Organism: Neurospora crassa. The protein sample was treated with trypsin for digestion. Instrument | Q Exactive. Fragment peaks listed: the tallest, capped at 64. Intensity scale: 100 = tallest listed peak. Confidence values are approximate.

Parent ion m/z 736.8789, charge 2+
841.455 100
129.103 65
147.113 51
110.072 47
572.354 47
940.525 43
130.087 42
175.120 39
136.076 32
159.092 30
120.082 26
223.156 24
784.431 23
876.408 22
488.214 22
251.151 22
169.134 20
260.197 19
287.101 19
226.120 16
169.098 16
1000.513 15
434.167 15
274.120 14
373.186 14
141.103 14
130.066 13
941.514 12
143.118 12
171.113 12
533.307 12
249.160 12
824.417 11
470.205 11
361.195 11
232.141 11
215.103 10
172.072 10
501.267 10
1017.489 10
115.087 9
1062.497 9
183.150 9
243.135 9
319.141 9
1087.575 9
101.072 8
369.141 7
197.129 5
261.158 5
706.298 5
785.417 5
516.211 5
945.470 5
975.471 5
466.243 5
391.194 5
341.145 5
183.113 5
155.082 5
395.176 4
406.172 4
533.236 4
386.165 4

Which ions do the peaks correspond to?
| m/z | ion |
|---|---|
| 101.072 | imm Q |
| 120.082 | imm F |
| 175.120 | y1 |
| 215.103 | b2 |
| 287.101 | internal DGN |
| 319.141 | internal GNF |
| 369.141 | b4-17 |
| 386.165 | b4 |
| 434.167 | internal DGNF |
| 516.211 | b5-17 |
| 533.236 | b5 |
| 572.354 | y5 |
| 784.431 | y7 |
| 824.417 | y8-17 |
| 841.455 | y8 |
| 940.525 | y9 |
| 1087.575 | y10 |

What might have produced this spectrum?
1) VDGNFVGPDGQVLR | 0.99

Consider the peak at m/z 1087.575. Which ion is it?
The peak at m/z 1087.575 is the ion y10, which here means the last 10 residues (FVGPDGQVLR), charge 1+.